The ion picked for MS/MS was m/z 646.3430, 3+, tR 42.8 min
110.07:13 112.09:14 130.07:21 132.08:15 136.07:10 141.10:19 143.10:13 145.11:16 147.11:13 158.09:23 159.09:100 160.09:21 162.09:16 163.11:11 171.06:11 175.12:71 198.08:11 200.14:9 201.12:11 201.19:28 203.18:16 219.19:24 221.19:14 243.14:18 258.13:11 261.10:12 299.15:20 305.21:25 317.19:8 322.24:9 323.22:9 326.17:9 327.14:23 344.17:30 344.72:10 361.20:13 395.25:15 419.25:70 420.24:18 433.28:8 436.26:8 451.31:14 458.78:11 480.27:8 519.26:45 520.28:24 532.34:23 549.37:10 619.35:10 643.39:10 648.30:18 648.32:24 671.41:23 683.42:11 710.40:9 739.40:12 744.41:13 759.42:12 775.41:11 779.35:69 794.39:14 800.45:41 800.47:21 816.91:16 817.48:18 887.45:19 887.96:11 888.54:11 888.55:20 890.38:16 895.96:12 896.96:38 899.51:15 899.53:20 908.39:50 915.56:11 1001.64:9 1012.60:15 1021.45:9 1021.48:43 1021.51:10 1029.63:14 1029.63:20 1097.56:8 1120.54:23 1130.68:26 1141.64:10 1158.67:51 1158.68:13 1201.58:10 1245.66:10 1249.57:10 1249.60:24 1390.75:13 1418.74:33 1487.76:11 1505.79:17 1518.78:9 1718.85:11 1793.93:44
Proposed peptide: (itraq8)-NLREVLEMESAWR 0.99
Calculated mass: 1936.0143 Da; Precursor mass error: -3.7 ppm; Share of listed intensity explained: 48%; Cleavages seen: 12 of 12; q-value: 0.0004; Source protein: Plectin (Plec, Q9QXS1); Protein's organism: Mus musculus; Neutral mass: 1936.007 Da; Residues the ladder does not order: none
Peaks accounted for: y1 175.12, y2 361.20, y4 519.26, y5 648.32, y6 779.35, y7 908.39, y8 1021.48, y9 1120.54, y10 1249.60, y12 1518.78, b1 419.25, b2 532.34, b3++ 344.72, b4 817.48, b5++ 458.78, b6 1029.63, b7 1158.68, b9 1418.74, b10 1505.79, y1-NH3 158.09, y2-NH3 344.17, y7-H2O 890.38, b3-NH3 671.41, b4-NH3 800.45, b5-NH3 899.53, b6-NH3 1012.60, b7-NH3 1141.64, b10-H2O 1487.76, b10-H2O++ 744.41, a6 1001.64, a7 1130.68, immonium R-NH3 112.09, immonium W 159.09

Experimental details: The analysed material came from Mus musculus. Experimental condition: material: cultured fibroblast cells; time: 24 h treatment; medium: DMEM with 10% fetal bovine serum; mixed in run: normal NIH-3T3 and Ras-transformed NIH-3T3 cells treated with vehicle (DMSO), geldanamycin, PU-H71 or pochoxime A. The proteins were cleaved with trypsin. Measured on TripleTOF 5600.